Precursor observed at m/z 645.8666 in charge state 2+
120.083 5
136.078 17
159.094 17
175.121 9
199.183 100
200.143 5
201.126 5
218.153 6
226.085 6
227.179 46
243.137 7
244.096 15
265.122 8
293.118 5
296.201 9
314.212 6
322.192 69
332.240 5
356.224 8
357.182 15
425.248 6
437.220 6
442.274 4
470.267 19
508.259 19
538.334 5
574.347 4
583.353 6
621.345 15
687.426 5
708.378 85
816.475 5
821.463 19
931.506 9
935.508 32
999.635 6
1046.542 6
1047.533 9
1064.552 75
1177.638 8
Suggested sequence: IIENISIADFR
Probability: 99%
Modified residues: none
Precursor mass error: +16.0 ppm
Matched intensity: 85%
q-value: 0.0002
Protein match: Aldo/keto reductase (ytbE, A0A1D2LK16)
Taxon: Brochothrix thermosphacta
Precursor neutral mass: 1289.719 Da
Ion assignments: 199.183: a(2), 708.378: y(6), 1064.552: y(9), 322.192: y(2), 227.179: b(2), 935.508: y(8), 821.463: y(7), 508.259: y(4), 470.267: b(4), 621.345: y(5), 357.182: int. IEN, 244.096: int. EN, 175.121: y(1), 1047.533: y(9)-17, 296.201: int. ISI-18, 356.224: b(3), 1177.638: y(10), 243.137: int. IE, 1046.542: y(9)-18, 314.212: int. ISI, 226.085: int. EN-18, 437.220: y(3), 583.353: b(5), 201.126: int. IS, 120.083: F immonium, 442.274: a(4)

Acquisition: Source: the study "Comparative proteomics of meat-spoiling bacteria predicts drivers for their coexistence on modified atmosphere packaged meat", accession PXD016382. Experimental condition: material: bacterial cells; medium: meat simulation medium; time: exponential growth phase. Proteolysis was carried out with trypsin. Mass spectrometer: Q Exactive HF-X. Fragmentation method: HCD.